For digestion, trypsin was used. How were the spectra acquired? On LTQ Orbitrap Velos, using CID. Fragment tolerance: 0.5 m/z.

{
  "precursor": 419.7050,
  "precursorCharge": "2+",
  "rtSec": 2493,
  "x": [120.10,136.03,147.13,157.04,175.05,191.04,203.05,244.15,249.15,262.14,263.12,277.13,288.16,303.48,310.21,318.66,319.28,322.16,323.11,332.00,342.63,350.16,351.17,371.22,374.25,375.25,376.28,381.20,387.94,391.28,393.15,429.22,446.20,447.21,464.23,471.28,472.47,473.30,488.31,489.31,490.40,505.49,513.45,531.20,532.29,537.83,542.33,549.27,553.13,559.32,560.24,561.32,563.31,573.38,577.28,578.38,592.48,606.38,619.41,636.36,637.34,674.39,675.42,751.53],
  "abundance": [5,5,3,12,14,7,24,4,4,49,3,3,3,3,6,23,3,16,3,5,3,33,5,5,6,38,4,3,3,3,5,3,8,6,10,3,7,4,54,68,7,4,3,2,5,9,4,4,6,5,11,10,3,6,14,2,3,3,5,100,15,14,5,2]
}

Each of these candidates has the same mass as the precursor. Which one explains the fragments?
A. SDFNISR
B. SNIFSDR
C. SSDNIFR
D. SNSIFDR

The answer is SDFNISR, option A.

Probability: 0.99
Labelled peaks:
120.10  imm F
157.04  y1-H2O
175.05  a2 or y1
203.05  b2
244.15  y2-H2O
262.14  y2
318.66  y5 2+
322.16  a3
350.16  b3
351.17  b3 isotope
375.25  y3
446.20  b4-H2O
464.23  b4
471.28  y4-H2O
489.31  y4
490.40  y4 isotope
549.27  a5
559.32  b5-H2O
560.24  b5-NH3
577.28  b5
578.38  b5 isotope
636.36  y5
637.34  y5 isotope